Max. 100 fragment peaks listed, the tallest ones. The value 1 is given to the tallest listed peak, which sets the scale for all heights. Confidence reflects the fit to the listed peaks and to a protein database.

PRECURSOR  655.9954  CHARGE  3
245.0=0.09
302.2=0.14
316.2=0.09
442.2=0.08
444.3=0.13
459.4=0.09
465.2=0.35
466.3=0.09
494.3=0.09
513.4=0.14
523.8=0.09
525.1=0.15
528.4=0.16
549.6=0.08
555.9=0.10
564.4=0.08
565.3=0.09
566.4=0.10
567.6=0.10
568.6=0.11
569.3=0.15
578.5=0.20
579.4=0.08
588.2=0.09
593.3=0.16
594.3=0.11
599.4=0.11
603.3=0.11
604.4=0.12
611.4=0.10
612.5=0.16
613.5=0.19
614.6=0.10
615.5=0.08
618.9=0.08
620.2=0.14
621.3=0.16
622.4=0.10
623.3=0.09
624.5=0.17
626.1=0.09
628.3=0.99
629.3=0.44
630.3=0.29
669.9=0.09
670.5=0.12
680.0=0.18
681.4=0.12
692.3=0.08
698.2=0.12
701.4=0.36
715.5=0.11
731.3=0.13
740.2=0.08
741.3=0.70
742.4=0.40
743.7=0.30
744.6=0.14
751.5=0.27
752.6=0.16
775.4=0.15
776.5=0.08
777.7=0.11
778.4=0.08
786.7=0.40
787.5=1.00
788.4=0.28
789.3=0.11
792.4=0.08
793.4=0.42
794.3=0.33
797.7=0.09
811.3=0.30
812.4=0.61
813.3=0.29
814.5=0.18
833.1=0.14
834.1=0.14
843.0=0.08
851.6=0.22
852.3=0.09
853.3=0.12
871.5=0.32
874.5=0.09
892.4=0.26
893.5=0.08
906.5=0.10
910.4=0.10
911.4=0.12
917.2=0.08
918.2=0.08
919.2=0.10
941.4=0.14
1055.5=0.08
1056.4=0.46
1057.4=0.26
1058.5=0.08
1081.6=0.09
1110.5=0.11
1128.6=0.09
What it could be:
  ETK[+8.0142]DTDIVDEAIYYFK[+8.0142] (99%)
Formula: C77[13C]12H132N14[15N]4O31
Calculated mass: 1964.9590 Da
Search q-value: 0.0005
Precursor neutral mass: 1964.964 Da
Residues whose order the peaks leave open: T2-T5
Fragment annotation:
y2 302.2
y3 465.2
y3 isotope 466.3
b9++ 513.4
y9++ 578.5
y4 628.3
y4 isotope 629.3
b12++ 669.9
y11++ 692.3
b6 698.2
y5 741.3
y5 isotope 742.4
b13++ 751.5
b7-H2O 793.4
b7 811.3
y6 812.4
y6 isotope 813.3
b14++ 833.1
b8-H2O 892.4
b8-H2O isotope 893.5
b15++ 906.5
b8 910.4
y15++ 919.2
y7 941.4
y8 1056.4
y8 isotope 1057.4

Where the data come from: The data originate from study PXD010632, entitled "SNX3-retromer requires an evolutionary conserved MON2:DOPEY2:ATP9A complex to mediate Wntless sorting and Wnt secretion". The analysed material came from Homo sapiens. Recorded for this sample: strain: RPE-1; material: cell lysate; extract: GFP nanotrap immunoprecipitation; silac channels: GFP (light), GFP-SNX3 (medium), GFP-SNX12 (heavy). Proteolysis: trypsin. The fragmentation method was CID, and the measurements were made on LTQ Orbitrap Velos. Fragments were measured at unit resolution, so match them within 0.5 m/z.